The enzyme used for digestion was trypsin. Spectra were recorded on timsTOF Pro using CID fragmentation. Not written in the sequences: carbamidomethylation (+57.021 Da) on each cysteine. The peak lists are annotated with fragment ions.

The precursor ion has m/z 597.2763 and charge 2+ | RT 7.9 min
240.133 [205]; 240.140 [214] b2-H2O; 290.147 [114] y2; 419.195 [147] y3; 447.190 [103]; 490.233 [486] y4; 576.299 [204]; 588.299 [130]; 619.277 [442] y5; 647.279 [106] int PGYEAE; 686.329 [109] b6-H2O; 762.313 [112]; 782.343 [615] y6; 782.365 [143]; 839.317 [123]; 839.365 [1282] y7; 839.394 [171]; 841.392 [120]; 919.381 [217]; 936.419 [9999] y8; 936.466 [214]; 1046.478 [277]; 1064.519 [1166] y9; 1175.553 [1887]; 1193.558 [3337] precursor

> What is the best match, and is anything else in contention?
EKPGYEAEDR
Confidence: almost certain
Other candidates: none

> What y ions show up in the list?
y2, y3, y4, y5, y6, y7, y8 and y9.